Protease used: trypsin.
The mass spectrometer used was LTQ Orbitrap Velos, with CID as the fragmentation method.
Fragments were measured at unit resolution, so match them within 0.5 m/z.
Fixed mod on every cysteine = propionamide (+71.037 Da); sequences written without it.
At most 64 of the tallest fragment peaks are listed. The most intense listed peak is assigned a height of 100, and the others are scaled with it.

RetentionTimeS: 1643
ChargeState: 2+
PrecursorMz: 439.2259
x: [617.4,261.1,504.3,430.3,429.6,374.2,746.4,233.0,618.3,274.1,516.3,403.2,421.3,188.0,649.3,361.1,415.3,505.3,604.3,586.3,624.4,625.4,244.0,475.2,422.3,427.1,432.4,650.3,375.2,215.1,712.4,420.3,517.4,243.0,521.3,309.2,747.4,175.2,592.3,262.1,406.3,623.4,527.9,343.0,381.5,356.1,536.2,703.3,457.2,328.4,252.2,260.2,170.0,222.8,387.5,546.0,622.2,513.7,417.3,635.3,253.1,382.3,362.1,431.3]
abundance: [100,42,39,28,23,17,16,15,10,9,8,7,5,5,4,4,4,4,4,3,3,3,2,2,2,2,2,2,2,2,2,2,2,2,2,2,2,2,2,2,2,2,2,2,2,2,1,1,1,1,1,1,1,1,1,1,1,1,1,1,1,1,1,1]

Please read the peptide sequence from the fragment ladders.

The precursor appears at m/z 439.2259 with charge 2+; its neutral mass is 876.437 Da.

y series from the C-terminal end, starting value H2O + H+ (19.018):
y2 274.1: +255.1 = perhaps R + V (order unknown)
y3 403.2: +129.1 = E
y4 504.3: +101.1 = T
y5 617.4: +113.1 = L/I
y6 746.4: +129.0 = E
Step from the final y ion to the whole peptide (MH+): 131.0 = M

For the b series, read from the N-terminus and start from a proton (1.007):
b2 261.1: +260.1 = perhaps E + M, or F + L/I, or L/I + M(+15.99), or P + Y (order unknown)
b3 374.2: +113.1 = L/I
b4 475.2: +101.0 = T
b5 604.3: +129.1 = E
Delta (MH+ - H2O - last b): 255.1 = perhaps R + V (order unknown)

Result: MELTE<255.1>, incomplete where a mass is shown. Each L may be isoleucine.

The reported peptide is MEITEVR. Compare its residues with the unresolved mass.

VR weighs 255.170, for the gap of 255.1.
Peptide mass: 876.438 Da (calculated).

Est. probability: 99%
Ions assigned: 617.4 (y5) | 261.1 (b2) | 504.3 (y4) | 430.3 (parent-18^2) | 374.2 (b3) | 746.4 (y6) | 233.0 (a2) | 618.3 (y5 isotope) | 274.1 (y2) | 403.2 (y3) | 505.3 (y4 isotope) | 604.3 (b5) | 586.3 (b5-18) | 475.2 (b4) | 375.2 (b3 isotope) | 243.0 (b2-18) | 747.4 (y6 isotope)